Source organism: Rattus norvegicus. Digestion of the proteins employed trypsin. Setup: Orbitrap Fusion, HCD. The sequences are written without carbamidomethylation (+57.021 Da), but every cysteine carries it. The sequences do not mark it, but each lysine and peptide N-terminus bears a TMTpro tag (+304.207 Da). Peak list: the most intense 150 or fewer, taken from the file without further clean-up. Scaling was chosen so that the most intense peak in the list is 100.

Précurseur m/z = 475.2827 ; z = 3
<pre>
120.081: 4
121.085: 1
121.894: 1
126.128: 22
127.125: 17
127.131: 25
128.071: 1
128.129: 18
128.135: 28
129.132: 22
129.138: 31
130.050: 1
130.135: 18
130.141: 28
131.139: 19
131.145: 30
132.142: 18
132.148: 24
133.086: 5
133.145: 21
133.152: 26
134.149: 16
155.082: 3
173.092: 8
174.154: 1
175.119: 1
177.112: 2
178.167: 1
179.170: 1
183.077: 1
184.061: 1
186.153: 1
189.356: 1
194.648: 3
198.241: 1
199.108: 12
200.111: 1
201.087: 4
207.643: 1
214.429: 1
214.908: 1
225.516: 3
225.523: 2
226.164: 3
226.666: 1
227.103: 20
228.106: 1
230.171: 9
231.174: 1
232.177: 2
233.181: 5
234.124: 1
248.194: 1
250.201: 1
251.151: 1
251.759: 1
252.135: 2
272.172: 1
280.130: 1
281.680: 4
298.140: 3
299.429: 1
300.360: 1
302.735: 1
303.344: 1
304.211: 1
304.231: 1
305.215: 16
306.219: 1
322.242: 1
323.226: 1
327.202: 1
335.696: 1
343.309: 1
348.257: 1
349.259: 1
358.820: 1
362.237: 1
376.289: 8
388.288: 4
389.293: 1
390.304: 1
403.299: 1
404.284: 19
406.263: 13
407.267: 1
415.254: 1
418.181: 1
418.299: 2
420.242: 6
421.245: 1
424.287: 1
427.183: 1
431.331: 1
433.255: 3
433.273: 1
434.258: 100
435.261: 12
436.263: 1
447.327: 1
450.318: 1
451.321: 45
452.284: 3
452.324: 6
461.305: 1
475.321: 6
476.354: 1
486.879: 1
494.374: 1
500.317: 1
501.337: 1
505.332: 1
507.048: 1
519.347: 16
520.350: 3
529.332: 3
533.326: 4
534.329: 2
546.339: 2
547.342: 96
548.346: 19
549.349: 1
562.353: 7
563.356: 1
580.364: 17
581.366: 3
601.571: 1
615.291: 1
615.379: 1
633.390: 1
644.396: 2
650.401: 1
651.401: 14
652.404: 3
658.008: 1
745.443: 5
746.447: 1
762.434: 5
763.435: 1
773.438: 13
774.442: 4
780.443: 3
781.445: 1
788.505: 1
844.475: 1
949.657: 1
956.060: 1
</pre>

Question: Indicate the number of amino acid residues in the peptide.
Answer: 7 residues.

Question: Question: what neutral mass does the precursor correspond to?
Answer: Result 1422.826 Da; calc: (m/z − 1.00728) × 3.

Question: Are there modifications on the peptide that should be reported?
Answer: No reportable modification.

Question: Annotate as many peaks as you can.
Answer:
y1: 451.321
y1++: 226.164
y2: 580.364
y3: 651.401
y4: 780.443
b1: 434.258
b2: 547.342
b3: 644.396
b4: 773.438
b5: 844.475
y2-H2O: 562.353
y2-H2O++: 281.680
y3-H2O: 633.390
y4-H2O: 762.434
b2-H2O: 529.332
a1: 406.263
a2: 519.347
a4: 745.443
internal-EA-CO: 173.092
internal-EA-H2O: 183.077
internal-PE-CO: 199.108
internal-EA: 201.087
internal-PE: 227.103
internal-PEA-H2O: 280.130
internal-PEA: 298.140
internal-PEAE: 427.183
whole tag: 305.215
reporter: 126.128
reporter: 127.125
reporter: 127.131
reporter: 128.129
reporter: 128.135
reporter: 129.132
reporter: 129.138
reporter: 130.135
reporter: 130.141
reporter: 131.139
reporter: 131.145
reporter: 132.142
reporter: 132.148
reporter: 133.145
reporter: 133.152
reporter: 134.149
internal-PE-CO isotope: 200.111
y1++ isotope: 226.666
internal-PE isotope: 228.106
whole tag isotope: 306.219
a1 isotope: 407.267
b1 isotope: 435.261
b1 2nd isotope: 436.263
y1 isotope: 452.324
a2 isotope: 520.350
b2 isotope: 548.346
b2 2nd isotope: 549.349
y2-H2O isotope: 563.356
y2 isotope: 581.366
y3 isotope: 652.404
a4 isotope: 746.447
y4-H2O isotope: 763.435
b4 isotope: 774.442
y4 isotope: 781.445

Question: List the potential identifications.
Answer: ELPEAEK
ID confidence: 98%

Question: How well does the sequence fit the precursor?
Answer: +3.3 ppm, based on a calculated m/z of 475.2811.

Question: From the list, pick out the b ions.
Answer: b1, b2, b3, b4 and b5.